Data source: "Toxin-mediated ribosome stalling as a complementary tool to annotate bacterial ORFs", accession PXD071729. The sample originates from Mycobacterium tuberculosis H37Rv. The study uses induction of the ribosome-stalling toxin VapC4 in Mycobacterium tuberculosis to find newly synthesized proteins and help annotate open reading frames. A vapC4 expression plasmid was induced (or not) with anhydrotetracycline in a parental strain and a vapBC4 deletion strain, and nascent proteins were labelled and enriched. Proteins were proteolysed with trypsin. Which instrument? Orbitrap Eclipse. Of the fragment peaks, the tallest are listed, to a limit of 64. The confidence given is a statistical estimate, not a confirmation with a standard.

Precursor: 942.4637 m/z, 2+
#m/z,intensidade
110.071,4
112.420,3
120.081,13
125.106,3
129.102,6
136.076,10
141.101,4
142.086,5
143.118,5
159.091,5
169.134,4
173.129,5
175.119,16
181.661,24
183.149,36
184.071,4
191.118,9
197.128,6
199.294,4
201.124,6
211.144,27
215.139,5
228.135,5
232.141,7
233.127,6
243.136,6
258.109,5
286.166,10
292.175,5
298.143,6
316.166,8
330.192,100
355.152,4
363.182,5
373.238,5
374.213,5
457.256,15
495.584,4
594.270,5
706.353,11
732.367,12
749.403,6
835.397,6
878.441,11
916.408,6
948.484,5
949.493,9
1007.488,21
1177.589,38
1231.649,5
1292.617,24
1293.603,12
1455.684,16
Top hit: AFPLYDGLEEW[Dioxidation]SLVGR
Confidence in the match: 85%
Other contenders: something unlisted, 15%
Modifications: dioxidation on W11; Formula: C87H126N20O27; Calculated monoisotopic mass: 1882.9101 Da; Precursor error: +1.4 ppm; Cleavages seen: 9 of 15; Protein match: Serine hydroxymethyltransferase 1 (glyA1, P9WGI9); Residues: 423-438; Precursor neutral mass: 1882.913 Da; Order taken from the database: A1-P3, G7-L8, W11-V14
Interpreted peaks:
ion	m/z
y1	175.119
y2	232.141
y6	749.403
y7	878.441
y8	1007.488
y10	1177.589
y11	1292.617
y12	1455.684
b3	316.166
y6-17	732.367
a2	191.118
imm(F)	120.081
imm(Y)	136.076
imm(W)	159.091